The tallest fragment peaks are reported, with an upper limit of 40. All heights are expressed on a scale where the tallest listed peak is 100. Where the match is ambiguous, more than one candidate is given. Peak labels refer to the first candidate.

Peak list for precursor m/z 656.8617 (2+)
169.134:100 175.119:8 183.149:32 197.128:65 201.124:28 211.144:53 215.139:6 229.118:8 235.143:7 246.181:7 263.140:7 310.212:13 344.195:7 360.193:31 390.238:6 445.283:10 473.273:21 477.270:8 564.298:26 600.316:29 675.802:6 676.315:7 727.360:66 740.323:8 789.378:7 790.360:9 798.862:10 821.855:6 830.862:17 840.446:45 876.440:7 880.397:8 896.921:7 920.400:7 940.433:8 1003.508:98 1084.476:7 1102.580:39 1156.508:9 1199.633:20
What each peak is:
246.181: y2+ +VK
390.238: y4+ +GS
477.270: y5+ +S
564.298: y6+ +S
727.360: y7+ +Y
840.446: y8+ +I
1003.508: y9+ +Y
1102.580: y10+ +V
1199.633: y11+ +P
600.316: y11++
211.144: b2+ +IP
310.212: b3+ +V
473.273: b4+ +Y
183.149: a2+
445.283: a4+
169.134: internal PV-CO
197.128: internal PV
235.143: internal VY-CO
263.140: internal VY
360.193: internal PVY
Proposed peptide: IPVYIYSSGSVK
P(correct): 99%
Modifications: none
Calculated monoisotopic mass: 1311.7075 Da
Precursor error: +1.1 ppm
From protein: Enolase-phosphatase E1 (mtnC, O67786)
Location: 118-129
Organism: Aquifex aeolicus
Observed mass: 1311.709 Da
Peptide ends: one end was not made by the enzyme

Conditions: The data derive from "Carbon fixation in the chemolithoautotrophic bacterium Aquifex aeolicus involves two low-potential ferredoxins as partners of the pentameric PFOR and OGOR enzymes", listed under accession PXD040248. Taxonomy: Aquifex aeolicus. Conditions of this sample: strain: VF5; material: cells; medium: SME mineral medium with thiosulfate under H2/CO2; time: late exponential phase; extract: total protein extract (5% SDS), S-Trap digestion. Cleaved with trypsin. MS instrument: Q Exactive | fragmentation: HCD.